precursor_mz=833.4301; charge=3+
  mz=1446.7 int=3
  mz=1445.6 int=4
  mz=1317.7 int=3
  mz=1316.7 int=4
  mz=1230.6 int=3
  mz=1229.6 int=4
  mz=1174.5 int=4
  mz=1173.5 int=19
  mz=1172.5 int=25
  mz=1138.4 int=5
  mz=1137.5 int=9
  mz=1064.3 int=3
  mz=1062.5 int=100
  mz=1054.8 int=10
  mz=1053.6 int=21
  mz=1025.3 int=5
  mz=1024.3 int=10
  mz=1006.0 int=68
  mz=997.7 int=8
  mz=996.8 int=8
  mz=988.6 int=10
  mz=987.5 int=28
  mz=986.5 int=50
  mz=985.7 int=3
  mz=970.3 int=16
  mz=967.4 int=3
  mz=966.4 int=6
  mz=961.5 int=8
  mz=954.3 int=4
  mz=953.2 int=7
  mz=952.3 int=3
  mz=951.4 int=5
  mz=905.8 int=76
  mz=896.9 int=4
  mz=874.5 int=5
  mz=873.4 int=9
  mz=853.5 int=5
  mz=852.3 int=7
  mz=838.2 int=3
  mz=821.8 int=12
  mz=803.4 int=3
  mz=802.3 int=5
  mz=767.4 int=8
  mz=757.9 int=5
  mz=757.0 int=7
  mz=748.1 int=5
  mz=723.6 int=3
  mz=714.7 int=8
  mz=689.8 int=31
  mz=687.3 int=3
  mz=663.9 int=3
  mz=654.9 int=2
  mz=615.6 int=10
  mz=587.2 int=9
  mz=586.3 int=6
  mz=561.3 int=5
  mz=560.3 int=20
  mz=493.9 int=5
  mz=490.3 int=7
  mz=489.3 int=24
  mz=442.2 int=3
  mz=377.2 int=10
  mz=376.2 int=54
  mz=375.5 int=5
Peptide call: [+229.1629]-ENITDAIWGSESNYEAIK[+229.1629] (99%)
Elemental formula: C105[13C]8H174N24[15N]2O37 | Matched intensity: 52% | Bond coverage: 15 of 17 | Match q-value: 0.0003 | Source protein: Nuclear pore complex protein Nup133 (NUP133, Q8WUM0)
Peak labels:
* 905.8 = b14++
* 376.2 = y1
* 986.5 = b7
* 987.5 = b7 13C
* 1172.5 = b8
* 489.3 = y2
* 560.3 = y3
* 1173.5 = b8 13C
* 970.3 = b15++
* 377.2 = y1 13C
* 615.6 = b9++
* 873.4 = b6
* 852.3 = y5
* 757.0 = y11++
* 490.3 = y2 13C
* 586.3 = b3
* 966.4 = y6
* 561.3 = y3 13C
* 802.3 = b5
* 853.5 = y5 13C
* 874.5 = b6 13C
* 1316.7 = b10
* 1229.6 = b9
* 1445.6 = b11
* 1230.6 = b9 13C
* 967.4 = y6 13C
* 1446.7 = b11 13C
* 1317.7 = b10 13C
* 663.9 = y10++
* 803.4 = b5 13C
* 687.3 = b4

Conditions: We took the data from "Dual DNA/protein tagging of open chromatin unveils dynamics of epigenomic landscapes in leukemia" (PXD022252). The sample was obtained from Homo sapiens. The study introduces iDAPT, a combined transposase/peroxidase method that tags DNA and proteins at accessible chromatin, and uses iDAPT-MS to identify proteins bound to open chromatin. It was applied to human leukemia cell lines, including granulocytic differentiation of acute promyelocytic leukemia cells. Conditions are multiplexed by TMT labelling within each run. Digestion protease: trypsin. The mass spectrometer used was LTQ Orbitrap, with CID as the fragmentation method. Fragments were measured at unit resolution, so match them within 0.5 m/z.